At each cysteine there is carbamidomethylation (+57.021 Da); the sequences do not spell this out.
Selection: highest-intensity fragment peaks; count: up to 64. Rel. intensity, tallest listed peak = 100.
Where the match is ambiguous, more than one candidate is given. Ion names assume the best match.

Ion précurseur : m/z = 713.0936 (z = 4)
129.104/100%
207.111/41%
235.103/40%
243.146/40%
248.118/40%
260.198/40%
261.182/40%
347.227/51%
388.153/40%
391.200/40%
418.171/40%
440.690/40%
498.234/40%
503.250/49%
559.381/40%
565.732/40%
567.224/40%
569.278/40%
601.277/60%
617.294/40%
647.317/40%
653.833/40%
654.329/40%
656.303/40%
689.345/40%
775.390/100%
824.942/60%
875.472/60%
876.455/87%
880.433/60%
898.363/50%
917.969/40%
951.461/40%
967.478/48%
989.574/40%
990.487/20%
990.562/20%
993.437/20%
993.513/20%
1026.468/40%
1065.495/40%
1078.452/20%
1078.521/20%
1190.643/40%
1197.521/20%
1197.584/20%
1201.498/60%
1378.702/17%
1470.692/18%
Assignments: {"y8": 880.433, "y9 +A": 951.461, "y10 +N": 1065.495, "y13^2 +AVA": 653.833, "y14^2 +A": 689.345, "y16^2 +TA": 775.390, "y17^2 +V": 824.942, "y19^2 +DA": 917.969, "y20^2 +V": 967.478, "b5": 567.224, "b10^2": 565.732, "b11 +A": 1201.498, "y4-17^2": 207.111, "b2-18": 248.118, "b8-18": 898.363, "y13^2 isotope": 654.329}
Possible identities:
* HQDADFTTVDAVTAAAVANAQHQGTGPR: 0.90
Molecular formula: C119H185N39O43; Calculated monoisotopic mass: 2848.3488 Da; Intensity explained: 38%; Bond coverage: 11 of 27; Residues the ladder does not order: H1-D5, F6-T8, T13-A14, A16-A18, Q21-R28

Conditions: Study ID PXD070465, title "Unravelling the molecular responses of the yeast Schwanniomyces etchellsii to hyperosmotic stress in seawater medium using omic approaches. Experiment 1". Conditions of this sample: organism: Schwanniomyces etchellsii; strain: CECT 11406; material: yeast cells. The digest was prepared with trypsin. What were the spectra measured on? TripleTOF 6600+.